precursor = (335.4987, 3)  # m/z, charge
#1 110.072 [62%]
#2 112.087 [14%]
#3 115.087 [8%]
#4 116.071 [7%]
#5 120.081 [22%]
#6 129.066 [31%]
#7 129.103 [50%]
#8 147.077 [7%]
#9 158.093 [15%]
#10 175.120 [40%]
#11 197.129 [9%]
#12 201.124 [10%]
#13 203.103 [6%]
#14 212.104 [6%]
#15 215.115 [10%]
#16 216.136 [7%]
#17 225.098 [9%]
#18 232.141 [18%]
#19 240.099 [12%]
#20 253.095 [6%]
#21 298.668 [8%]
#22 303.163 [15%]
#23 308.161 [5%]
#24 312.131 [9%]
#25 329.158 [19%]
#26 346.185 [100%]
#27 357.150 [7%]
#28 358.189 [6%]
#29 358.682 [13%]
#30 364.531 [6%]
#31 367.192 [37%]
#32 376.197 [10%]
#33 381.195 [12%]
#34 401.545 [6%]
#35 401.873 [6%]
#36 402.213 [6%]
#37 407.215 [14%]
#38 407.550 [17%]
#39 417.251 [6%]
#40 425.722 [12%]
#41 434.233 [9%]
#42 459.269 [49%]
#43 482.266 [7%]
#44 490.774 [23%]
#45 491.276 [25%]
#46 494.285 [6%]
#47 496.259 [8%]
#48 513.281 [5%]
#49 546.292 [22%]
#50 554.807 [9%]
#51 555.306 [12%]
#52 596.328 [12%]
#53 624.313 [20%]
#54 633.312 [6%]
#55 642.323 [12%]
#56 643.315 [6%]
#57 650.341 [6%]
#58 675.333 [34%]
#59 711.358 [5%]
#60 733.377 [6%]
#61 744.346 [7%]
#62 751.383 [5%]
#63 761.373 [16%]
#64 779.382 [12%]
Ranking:
1. ENNTSLNGR: high
Modified residues: none
Molecular formula: C38H65N15O17
Precursor error: +5.9 ppm
Intensity explained: 27%
Backbone bonds with an ion: 4 of 8
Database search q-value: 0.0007
Ions assigned:
112.09  imm. R-NH3
158.09  y1-NH3
175.12  y1
215.12  y2-NH3
232.14  y2
329.16  y3-NH3
346.19  y3
459.27  y4

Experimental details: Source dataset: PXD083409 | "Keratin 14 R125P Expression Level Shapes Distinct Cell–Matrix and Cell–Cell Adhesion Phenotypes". Sample: Homo sapiens. Sample details: material: integrin adhesion complexes from keratinocytes; time: 72 h culture; extract: DTBP-crosslinked integrin adhesion complex isolation, in-gel trypsin digestion. Digestion protease: trypsin. Instrument of acquisition: Q Exactive HF.